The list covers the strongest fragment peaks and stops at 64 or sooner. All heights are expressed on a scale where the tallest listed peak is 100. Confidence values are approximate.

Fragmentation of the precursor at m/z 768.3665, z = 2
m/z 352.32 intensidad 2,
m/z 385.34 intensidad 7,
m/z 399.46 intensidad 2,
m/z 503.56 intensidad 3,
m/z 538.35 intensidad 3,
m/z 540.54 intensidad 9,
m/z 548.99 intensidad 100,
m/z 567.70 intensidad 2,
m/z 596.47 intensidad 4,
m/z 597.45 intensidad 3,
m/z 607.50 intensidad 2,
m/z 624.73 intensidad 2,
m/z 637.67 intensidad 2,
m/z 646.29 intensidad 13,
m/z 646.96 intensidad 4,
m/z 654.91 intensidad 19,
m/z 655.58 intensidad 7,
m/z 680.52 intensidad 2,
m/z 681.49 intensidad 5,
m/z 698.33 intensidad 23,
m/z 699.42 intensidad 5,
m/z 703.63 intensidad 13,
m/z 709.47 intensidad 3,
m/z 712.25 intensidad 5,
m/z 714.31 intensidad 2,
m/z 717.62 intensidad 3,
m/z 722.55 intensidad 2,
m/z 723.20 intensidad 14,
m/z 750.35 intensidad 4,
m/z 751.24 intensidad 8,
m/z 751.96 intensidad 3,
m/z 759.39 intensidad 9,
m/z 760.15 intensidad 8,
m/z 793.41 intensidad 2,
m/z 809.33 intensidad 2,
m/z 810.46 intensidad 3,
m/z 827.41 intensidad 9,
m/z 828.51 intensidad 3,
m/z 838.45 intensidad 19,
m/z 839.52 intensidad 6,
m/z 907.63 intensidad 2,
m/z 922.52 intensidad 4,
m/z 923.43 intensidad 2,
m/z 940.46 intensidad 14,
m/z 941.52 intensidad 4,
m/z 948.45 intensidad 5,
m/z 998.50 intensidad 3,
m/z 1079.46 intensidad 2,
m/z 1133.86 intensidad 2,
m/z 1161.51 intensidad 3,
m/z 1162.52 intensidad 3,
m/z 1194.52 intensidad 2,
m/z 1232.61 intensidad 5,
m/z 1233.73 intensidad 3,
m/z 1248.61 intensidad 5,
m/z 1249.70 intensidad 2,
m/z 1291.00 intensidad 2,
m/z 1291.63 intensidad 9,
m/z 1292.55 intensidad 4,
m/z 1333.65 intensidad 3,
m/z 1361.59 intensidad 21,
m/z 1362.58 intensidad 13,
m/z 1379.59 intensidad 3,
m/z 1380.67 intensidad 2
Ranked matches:
1. INPDRIEC(cam)YAER [very strong]
Mass error: -0.9 ppm
Intensity explained: 68%
Bonds covered: 9 of 11
Protein match: Acetyl-CoA carboxylase 2 (ACC2, B9FK36)
Measured neutral mass: 1534.718 Da
Labelled peaks:
mz,ion
538.35,y4
548.99,y8²⁺
596.47,b5
646.29,y10-H2O²⁺ or y10-NH3²⁺
654.91,y10²⁺
698.33,y5
699.42,y5 isotope
709.47,b6
759.39,precursor-H2O²⁺
809.33,y6-H2O
827.41,y6
828.51,y6 isotope
838.45,b7
839.52,b7 isotope
922.52,y7-H2O
940.46,y7
941.52,y7 isotope
998.50,b8
1079.46,y8-NH3
1161.51,b9
1162.52,b9 isotope
1194.52,y9-NH3
1232.61,b10
1233.73,b10 isotope
1291.63,y10-NH3
1292.55,y10-NH3 isotope
1333.65,a11
1361.59,b11
1362.58,b11 isotope

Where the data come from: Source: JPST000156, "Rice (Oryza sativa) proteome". The biological material was derived from Oryza sativa. The sample: material: undifferentiated cultured cells; extract: tryptic digest. Peptides were generated by digestion with trypsin. Data acquired on LTQ Orbitrap. Expect fragment mass errors of up to 0.5 m/z.